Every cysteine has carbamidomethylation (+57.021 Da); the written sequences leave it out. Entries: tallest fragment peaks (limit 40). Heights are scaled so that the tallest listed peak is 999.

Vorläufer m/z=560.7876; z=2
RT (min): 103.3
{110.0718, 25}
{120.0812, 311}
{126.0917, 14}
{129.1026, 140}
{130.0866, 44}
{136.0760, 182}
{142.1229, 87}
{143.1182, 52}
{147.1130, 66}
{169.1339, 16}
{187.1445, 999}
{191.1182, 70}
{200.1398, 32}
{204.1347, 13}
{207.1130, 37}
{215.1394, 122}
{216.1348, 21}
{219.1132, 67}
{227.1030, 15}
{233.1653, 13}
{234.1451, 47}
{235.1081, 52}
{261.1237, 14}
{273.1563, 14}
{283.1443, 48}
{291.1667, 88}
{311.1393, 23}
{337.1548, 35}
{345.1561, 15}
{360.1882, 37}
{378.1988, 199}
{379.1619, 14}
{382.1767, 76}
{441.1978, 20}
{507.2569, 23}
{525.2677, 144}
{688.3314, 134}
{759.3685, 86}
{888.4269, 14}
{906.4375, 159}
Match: TIFAYFSGSK (confident)
PTMs: none; Error: +0.5 ppm; Matched intensity: 90%; Cleavages seen: 8 of 9; Order taken from the database: T1-I2
Peak annotations: F immonium at 120.08, y1-18 at 129.10, y1-17 at 130.09, Y immonium at 136.08, y1 at 147.11, a2 at 187.14, internal-FA-28 at 191.12, internal-AY-28 at 207.11, b2 at 215.14, y2-18 at 216.13, internal-FA at 219.11, y2 at 234.15, internal-AY at 235.11, y3-18 at 273.16, internal-YF-28 at 283.14, y3 at 291.17, internal-YF at 311.14, y4-18 at 360.19, y4 at 378.20, internal-FSGS at 379.16, internal-FAY at 382.18, y5-18 at 507.26, y5 at 525.27, y6 at 688.33, y7 at 759.37, y8-18 at 888.43, y8 at 906.44

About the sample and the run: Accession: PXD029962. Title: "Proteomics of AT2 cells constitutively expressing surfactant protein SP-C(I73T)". The specimen is from Mus musculus. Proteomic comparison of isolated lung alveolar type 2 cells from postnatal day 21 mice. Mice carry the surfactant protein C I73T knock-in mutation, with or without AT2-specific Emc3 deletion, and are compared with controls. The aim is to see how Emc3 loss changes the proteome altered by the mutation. Conditions of this sample: strain: C57BL/6J; material: isolated lung alveolar type 2 cells; genotype: Sftpc I73T knock-in with Emc3 deletion in AT2 cells (I73T/CreERT;Emc3 flox/flox). Digestion protease: trypsin. Instrument used: Q Exactive HF. Fragmentation used: HCD.